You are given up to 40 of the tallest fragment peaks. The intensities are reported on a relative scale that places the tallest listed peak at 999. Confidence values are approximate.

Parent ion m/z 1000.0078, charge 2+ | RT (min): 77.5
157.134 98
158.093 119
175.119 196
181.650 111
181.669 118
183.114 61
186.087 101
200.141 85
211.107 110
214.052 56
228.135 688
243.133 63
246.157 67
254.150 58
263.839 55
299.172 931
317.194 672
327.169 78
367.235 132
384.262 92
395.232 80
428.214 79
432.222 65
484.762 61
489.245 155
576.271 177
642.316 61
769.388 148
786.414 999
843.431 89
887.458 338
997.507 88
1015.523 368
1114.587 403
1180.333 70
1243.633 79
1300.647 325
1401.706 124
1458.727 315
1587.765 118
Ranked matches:
1) LNALEGTGEVQTPLSGDAAR (prob. 99%)
Formula: C83H139N25O32
Theoretical neutral mass: 1998.0018 Da
Mass error: -0.4 ppm
Bonds covered: 17 of 19
From protein: Conserved protein (Rv1769, O06802)
Organism: Mycobacterium tuberculosis
Precursor neutral mass: 1998.001 Da
Residues whose order the peaks leave open: L1-N2, P13-L14
What each peak is:
175.119: y1 +R
246.157: y2 +A
317.194: y3 +A
432.222: y4 +D
489.245: y5 +G
576.271: y6 +S
786.414: y8 +PL
887.458: y9 +T
1015.523: y10 +Q
1114.587: y11 +V
1243.633: y12 +E
1300.647: y13 +G
1401.706: y14 +T
1458.727: y15 +G
1587.765: y16 +E
228.135: b2 +LN
299.172: b3 +A
158.093: y1-17
769.388: y8-17
997.507: y10-18
642.316: y13-17^2
211.107: b2-17
395.232: b4-17
200.141: a2
186.087: NA internal
243.133: LE internal
327.169: QTP internal
428.214: NALE internal

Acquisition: Sample from Mycobacterium tuberculosis H37Rv. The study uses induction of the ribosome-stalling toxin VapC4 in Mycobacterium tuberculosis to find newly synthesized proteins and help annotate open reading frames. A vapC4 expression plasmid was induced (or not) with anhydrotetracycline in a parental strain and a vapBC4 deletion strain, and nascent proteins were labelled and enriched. Proteins were proteolysed with trypsin. Measured on Orbitrap Eclipse.